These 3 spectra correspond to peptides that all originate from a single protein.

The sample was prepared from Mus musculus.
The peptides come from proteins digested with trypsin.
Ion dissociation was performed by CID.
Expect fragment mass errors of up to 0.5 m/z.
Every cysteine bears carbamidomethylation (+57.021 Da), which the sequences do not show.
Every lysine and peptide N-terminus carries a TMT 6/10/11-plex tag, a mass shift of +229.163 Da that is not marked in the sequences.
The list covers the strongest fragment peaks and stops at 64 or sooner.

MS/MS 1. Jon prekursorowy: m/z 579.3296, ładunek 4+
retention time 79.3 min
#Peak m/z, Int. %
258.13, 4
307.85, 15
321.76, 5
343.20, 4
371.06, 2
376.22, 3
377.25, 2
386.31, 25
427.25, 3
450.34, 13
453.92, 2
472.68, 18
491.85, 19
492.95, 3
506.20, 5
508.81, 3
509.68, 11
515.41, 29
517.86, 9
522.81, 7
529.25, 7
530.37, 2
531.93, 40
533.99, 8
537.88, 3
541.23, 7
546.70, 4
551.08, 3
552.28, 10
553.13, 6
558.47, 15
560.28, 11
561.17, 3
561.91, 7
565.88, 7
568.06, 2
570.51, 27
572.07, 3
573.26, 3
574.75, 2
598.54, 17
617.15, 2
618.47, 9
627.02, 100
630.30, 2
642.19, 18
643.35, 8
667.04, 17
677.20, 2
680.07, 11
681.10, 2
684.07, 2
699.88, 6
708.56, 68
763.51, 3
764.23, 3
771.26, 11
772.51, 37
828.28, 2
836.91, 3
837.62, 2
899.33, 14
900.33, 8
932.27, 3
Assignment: LWIEQYGNVEIINHK (secure)
Fragment assignments: 627.02 [y3 or y9++], 708.56 [y10++], 531.93 [b6++ or y7-H2O++], 772.51 [y11++], 515.41 [y11+++], 386.31 [b4++], 491.85 [y6++], 472.68 [y10+++], 642.19 [b3], 667.04 [b9++], 598.54 [y8++], 558.47 [y12+++], 899.33 [b5], 450.34 [b5++], 560.28 [b7++], 771.26 [b4], 900.33 [b5 isotope], 643.35 [b3 isotope], 541.23 [y7++], 529.25 [b2], 343.20 [b1], 836.91 [y12++], 376.22 [y1], 530.37 [b2 isotope]

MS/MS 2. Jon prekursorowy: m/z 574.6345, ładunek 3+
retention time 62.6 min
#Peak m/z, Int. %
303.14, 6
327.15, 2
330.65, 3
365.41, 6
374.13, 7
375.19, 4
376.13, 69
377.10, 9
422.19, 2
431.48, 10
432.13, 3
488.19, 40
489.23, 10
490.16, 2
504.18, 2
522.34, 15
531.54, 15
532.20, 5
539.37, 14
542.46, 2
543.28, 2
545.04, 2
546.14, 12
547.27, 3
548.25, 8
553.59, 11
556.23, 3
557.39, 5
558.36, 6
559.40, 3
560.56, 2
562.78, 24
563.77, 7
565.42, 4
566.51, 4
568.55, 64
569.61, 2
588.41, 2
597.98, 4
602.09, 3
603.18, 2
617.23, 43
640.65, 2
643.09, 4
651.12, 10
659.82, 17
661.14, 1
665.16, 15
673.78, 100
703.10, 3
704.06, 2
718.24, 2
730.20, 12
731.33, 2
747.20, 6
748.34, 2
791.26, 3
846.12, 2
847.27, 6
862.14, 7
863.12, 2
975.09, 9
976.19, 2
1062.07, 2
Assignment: DCGGGDALSNGIK (secure)
Fragment assignments: 673.78 [b12++], 376.13 [y1], 568.55 [prec-H2O+++], 617.23 [b11++], 488.19 [b8++], 665.16 [b12-H2O++ or b12-NH3++], 531.54 [b9++], 546.14 [y3], 730.20 [y5-NH3], 431.48 [b7++], 377.10 [y1 isotope], 975.09 [b8], 862.14 [b7], 747.20 [y5], 547.27 [y3 isotope], 791.26 [b6], 976.19 [b8 isotope], 748.34 [y5 isotope], 731.33 [y5-NH3 isotope], 863.12 [b7 isotope]

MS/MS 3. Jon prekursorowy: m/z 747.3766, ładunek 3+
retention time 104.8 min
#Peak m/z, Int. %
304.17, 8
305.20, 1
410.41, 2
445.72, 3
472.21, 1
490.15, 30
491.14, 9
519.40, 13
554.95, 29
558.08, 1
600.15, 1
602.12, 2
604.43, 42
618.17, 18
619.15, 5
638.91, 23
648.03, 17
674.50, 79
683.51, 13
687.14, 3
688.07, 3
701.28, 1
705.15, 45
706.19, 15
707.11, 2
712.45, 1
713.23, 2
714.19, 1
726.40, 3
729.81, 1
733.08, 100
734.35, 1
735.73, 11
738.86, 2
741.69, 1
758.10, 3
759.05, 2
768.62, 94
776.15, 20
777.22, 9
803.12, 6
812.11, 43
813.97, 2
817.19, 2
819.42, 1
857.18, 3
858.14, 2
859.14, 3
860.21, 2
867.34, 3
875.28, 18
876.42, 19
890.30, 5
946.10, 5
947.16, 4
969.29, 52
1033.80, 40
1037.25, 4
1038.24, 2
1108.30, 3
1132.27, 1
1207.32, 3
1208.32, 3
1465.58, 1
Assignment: MQCVAAFAVSAVASQWER (secure)
Fragment assignments: 733.08 [b12++], 768.62 [b13++], 674.50 [b11-H2O++], 969.29 [b16++], 705.15 [y5], 812.11 [b14++], 604.43 [b9++], 1033.80 [b17++], 490.15 [y3], 554.95 [b8++], 638.91 [b10-H2O++], 776.15 [y6], 876.42 [y16++], 875.28 [y7], 618.17 [y4], 648.03 [b10++], 706.19 [y5 isotope], 683.51 [b11++], 519.40 [b7++], 491.14 [y3 isotope], 777.22 [y6 isotope], 304.17 [y2], 619.15 [y4 isotope], 890.30 [b6], 1037.25 [b7], 1207.32 [b9], 857.18 [y7-H2O], 687.14 [y5-H2O], 1108.30 [b8], 758.10 [y6-H2O], 1038.24 [b7 isotope], 602.12 [y11++], 858.14 [y7-H2O isotope]

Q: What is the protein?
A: Oxysterol-binding protein-related protein 1 (Osbpl1a, Q91XL9).

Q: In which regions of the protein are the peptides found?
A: DCGGGDALSNGIK (519-531), MQCVAAFAVSAVASQWER (603-620), LWIEQYGNVEIINHK (720-734).

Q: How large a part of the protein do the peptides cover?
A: 5% coverage, from 46 of 950 residues.